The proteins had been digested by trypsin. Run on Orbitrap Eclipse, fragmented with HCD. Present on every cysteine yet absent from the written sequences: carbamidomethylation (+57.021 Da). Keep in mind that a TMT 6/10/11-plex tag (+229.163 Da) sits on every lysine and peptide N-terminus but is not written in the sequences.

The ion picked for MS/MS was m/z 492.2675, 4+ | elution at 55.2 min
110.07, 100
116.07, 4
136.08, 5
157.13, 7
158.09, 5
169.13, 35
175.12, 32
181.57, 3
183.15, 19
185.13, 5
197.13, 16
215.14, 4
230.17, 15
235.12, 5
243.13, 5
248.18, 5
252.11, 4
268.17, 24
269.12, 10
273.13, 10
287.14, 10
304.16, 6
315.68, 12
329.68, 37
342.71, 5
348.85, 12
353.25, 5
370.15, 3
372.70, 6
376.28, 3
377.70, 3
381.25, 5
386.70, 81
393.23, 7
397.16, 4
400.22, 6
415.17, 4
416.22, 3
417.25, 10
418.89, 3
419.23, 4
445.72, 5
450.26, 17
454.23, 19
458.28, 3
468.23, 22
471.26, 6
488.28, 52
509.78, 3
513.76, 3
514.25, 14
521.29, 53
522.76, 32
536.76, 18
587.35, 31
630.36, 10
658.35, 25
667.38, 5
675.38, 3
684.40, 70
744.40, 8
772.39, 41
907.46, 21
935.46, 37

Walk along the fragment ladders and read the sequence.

The precursor has m/z 492.2675 and charge 4+, which gives a neutral mass of 1965.041 Da.

Reading the y ions from the C-terminus, with water plus a proton (19.018) as the start:
y1 175.12: +156.10 = R
y2 304.16: +129.04 = E
y3 417.25: +113.09 = L/I
y4 488.28: +71.03 = A
y5 587.35: +99.07 = V
y6 684.40: +97.05 = P
Remainder from the last y ion to MH+: 1281.65 = residues left unassigned

From the N-terminus, the b series, with one proton (1.007) as its origin:
b1 393.23: +392.22 = Y with the terminal +229.16
b2 450.26: +57.03 = G
b3 521.29: +71.03 = A
b4 658.35: +137.06 = H
b5 772.39: +114.04 = N
b6 935.46: +163.07 = Y

From b 935.46, y 684.40 and the neutral mass: 347.20 = residues left unassigned

So far the sequence reads YGAHNY<gap 347.20>PVALER, with masses in place of the unread parts. Read L as L or I.

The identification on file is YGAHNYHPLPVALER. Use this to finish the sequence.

Gap 347.20 -> HPL (347.196)
Calculated mass 1965.042 Da; observed 1965.041 Da.

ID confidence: near certain
Peaks accounted for: 175.12 y1 | 304.16 y2 | 417.25 y3 | 488.28 y4 | 587.35 y5 | 684.40 y6 | 342.71 y6++ | 393.23 b1 | 450.26 b2 | 521.29 b3 | 658.35 b4 | 329.68 b4++ | 772.39 b5 | 386.70 b5++ | 935.46 b6 | 468.23 b6++ | 536.76 b7++ | 158.09 y1-NH3 | 287.14 y2-NH3 | 400.22 y3-NH3 | 471.26 y4-NH3 | 667.38 y6-NH3 | 377.70 b5-H2O++ | 630.36 a4 | 744.40 a5 | 907.46 a6 | 157.13 int AL-CO | 169.13 int PV-CO | 185.13 int AL | 197.13 int PV | 215.14 int LE-CO | 235.12 int HP | 243.13 int LE | 252.11 int HN | 268.17 int PVA | 381.25 int LPVA | 415.17 int HNY | 110.07 immonium H | 136.08 immonium Y | 230.17 whole tag